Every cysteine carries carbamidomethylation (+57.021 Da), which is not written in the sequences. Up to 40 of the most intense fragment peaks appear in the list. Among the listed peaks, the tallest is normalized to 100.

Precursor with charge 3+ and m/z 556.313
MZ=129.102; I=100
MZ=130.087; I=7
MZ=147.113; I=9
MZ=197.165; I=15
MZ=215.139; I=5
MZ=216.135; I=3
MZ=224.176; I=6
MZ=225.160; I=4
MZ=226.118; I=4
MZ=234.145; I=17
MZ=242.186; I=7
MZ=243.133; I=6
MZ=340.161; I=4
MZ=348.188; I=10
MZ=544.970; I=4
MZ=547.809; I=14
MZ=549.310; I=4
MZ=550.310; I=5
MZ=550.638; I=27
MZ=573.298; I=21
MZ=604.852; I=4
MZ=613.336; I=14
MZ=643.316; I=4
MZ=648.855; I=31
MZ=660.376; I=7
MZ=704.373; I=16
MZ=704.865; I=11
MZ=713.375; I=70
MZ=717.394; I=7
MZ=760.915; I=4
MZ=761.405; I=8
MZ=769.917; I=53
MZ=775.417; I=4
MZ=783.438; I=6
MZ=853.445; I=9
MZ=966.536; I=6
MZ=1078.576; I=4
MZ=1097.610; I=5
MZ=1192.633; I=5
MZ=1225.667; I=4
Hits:
1) KLEAGASARPLPQNSK | almost certain
Mods: none
Calculated monoisotopic mass: 1665.9162 Da
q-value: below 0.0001
Protein: Protease HtpX homolog (htpX, Q0RRU7)
Position in protein: 230-245
Protein's organism: Frankia alni
Precursor neutral mass: 1665.917 Da
Order not fixed by the main ion series: G5-A6, S7-R9, P10-L11, P12-Q13
Peak labels:
MZ=129.102; I=100; annotation=y1-H2O
MZ=130.087; I=7; annotation=y1-NH3
MZ=147.113; I=9; annotation=y1
MZ=197.165; I=15; annotation=?
MZ=215.139; I=5; annotation=int. LE-CO
MZ=216.135; I=3; annotation=y2-H2O
MZ=224.176; I=6; annotation=b2-H2O
MZ=225.160; I=4; annotation=b2-NH3
MZ=226.118; I=4; annotation=int. PQ
MZ=234.145; I=17; annotation=y2
MZ=242.186; I=7; annotation=b2
MZ=243.133; I=6; annotation=int. LE
MZ=340.161; I=4; annotation=int. PQN
MZ=348.188; I=10; annotation=y3
MZ=544.970; I=4; annotation=?
MZ=547.809; I=14; annotation=?
MZ=549.310; I=4; annotation=y10++
MZ=550.310; I=5; annotation=parent-H2O+++
MZ=550.638; I=27; annotation=parent-NH3+++
MZ=573.298; I=21; annotation=y5
MZ=604.852; I=4; annotation=?
MZ=613.336; I=14; annotation=y12++
MZ=643.316; I=4; annotation=?
MZ=648.855; I=31; annotation=y13++
MZ=660.376; I=7; annotation=b13++
MZ=704.373; I=16; annotation=y14-H2O++
MZ=704.865; I=11; annotation=y14-NH3++
MZ=713.375; I=70; annotation=y14++
MZ=717.394; I=7; annotation=b14++
MZ=760.915; I=4; annotation=b15++
MZ=761.405; I=8; annotation=y15-NH3++
MZ=769.917; I=53; annotation=y15++
MZ=775.417; I=4; annotation=?
MZ=783.438; I=6; annotation=y7
MZ=853.445; I=9; annotation=?
MZ=966.536; I=6; annotation=?
MZ=1078.576; I=4; annotation=?
MZ=1097.610; I=5; annotation=y10
MZ=1192.633; I=5; annotation=?
MZ=1225.667; I=4; annotation=y12

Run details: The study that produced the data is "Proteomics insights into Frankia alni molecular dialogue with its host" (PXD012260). Origin (species): Frankia alni ACN14a. Sample details: strain: ACN14a. Cleavage enzyme: trypsin. Spectrometer: Q Exactive.